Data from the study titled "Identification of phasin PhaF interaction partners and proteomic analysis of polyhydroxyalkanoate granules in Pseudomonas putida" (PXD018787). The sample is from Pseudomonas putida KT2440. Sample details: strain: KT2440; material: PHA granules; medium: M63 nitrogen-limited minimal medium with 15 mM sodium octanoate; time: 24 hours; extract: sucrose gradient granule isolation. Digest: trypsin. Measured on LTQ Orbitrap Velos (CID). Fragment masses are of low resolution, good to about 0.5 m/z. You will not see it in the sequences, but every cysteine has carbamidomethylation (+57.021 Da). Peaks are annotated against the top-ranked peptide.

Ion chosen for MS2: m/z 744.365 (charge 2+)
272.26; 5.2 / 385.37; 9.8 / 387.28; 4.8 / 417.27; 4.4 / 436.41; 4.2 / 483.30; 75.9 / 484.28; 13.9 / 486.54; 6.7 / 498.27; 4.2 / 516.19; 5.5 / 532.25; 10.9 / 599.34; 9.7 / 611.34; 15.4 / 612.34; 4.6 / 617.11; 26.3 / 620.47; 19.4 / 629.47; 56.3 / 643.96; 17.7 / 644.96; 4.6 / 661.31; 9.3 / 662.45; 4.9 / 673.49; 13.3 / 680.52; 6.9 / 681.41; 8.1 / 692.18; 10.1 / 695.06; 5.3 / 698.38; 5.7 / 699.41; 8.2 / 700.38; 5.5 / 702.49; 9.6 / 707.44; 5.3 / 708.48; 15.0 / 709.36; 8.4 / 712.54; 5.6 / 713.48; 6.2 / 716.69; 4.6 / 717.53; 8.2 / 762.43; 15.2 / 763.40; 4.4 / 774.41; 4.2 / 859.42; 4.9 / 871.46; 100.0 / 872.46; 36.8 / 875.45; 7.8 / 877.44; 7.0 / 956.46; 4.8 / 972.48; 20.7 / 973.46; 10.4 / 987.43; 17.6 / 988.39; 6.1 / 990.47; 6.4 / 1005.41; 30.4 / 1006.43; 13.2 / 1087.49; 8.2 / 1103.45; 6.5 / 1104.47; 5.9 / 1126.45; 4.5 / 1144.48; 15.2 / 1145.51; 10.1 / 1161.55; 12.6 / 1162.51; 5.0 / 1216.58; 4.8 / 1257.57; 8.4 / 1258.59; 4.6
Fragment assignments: y2 = 272.26 | y7^2+ = 436.41 | y4 = 483.30 | y4 isotope = 484.28 | b5-H2O = 498.27 | b5 = 516.19 | b6-H2O = 599.34 | y5 = 611.34 | y5 isotope = 612.34 | y11-H2O^2+ = 620.47 | y11^2+ = 629.47 | y12^2+ = 695.06 | y6 = 774.41 | b8-H2O = 859.42 | y7 = 871.46 | y7 isotope = 872.46 | b8 = 877.44 | y8 = 972.48 | y8 isotope = 973.46 | b9-H2O = 987.43 | b9 = 1005.41 | b9 isotope = 1006.43 | y9 = 1087.49 | y10-H2O = 1126.45 | y10 = 1144.48 | y10 isotope = 1145.51 | b11 = 1216.58 | y11 = 1257.57 | y11 isotope = 1258.59
Best match: VMLGDTPYQPNPR
Confidence: near certain
Next best: none close
Calculated mass: 1486.7238 Da
Matched intensity: 64%
Bonds covered: 10 of 12
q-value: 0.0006
Protein's organism: Pseudomonas putida
Observed mass: 1486.715 Da